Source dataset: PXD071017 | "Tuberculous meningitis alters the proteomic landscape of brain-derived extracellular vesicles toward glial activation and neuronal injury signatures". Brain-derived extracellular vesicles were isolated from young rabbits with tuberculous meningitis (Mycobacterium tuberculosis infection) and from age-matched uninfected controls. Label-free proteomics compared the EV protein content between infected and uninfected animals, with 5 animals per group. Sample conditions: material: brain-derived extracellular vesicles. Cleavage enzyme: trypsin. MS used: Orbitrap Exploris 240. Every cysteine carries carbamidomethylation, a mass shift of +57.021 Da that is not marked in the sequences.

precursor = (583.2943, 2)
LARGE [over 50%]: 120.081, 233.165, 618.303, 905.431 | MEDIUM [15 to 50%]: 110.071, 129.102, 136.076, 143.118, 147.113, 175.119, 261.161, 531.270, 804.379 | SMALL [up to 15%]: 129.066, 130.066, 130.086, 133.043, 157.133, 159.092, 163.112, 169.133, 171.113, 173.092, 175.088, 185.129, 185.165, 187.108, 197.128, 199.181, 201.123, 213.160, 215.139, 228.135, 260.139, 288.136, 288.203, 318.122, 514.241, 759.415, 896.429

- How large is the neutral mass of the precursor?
  The expression (m/z − 1.00728) × 2 evaluates to 1164.574 Da.

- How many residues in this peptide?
  It has 9 residues.

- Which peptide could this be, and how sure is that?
  1) FITWSPVCR: 99%

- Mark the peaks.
  120.08 = F immonium, 133.04 = C(cam) immonium, 159.09 = W immonium, 169.13 = internal PV-CO, 175.12 = y1, 197.13 = internal PV, 215.14 = internal IT, 233.17 = a2, 260.14 = internal TW-CO, 261.16 = b2, 288.14 = internal TW, 318.12 = y2-NH3, 514.24 = y4-NH3, 531.27 = y4, 618.30 = y5, 804.38 = y6, 905.43 = y7